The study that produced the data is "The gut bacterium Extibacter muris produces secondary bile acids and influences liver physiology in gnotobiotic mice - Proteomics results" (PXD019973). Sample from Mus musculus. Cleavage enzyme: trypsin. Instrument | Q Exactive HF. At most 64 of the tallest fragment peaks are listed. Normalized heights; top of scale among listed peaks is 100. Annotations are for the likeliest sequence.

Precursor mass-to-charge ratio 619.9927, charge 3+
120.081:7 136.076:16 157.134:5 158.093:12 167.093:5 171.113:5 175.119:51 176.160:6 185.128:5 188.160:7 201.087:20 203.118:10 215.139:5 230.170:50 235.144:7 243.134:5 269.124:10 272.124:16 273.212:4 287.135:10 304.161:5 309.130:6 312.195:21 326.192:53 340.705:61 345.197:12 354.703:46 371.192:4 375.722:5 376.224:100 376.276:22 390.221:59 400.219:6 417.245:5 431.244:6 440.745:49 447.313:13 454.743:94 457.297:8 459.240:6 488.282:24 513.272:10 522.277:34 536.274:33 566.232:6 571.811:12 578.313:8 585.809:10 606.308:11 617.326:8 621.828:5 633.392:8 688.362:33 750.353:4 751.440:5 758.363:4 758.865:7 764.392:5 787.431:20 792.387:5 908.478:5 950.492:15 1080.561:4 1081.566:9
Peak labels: imm(Y) at 136.076; int AL-CO at 157.134; y1-NH3 at 158.093; int VA at 171.113; y1 at 175.119; int AL at 185.128; int AE at 201.087; int LE-CO at 215.139; cleaved tag at 230.170; int LE at 243.134; int AEA at 272.124; y2-NH3 at 287.135; y2 at 304.161; int GGH[Carbamidomethyl] at 309.130; b4(2+) at 326.192; b5(2+) at 354.703; int VAEA at 371.192; b6(2+) at 390.221; y3-NH3 at 400.219; y3 at 417.245; b7(2+) at 454.743; b3 at 457.297; y4 at 488.282; b8(2+) at 536.274; b9(2+) at 585.809; y5 at 617.326; y6 at 688.362; y14(2+) at 758.363; y14(2+) 13C at 758.865; y7 at 787.431; b7 at 908.478; y8 at 950.492
Best candidate: [TMT6plex]-IGGH[Carbamidomethyl]GAEYVAEALER [moderate, 75%]; or none of these [very low, 25%]
Precursor neutral mass: 1856.956 Da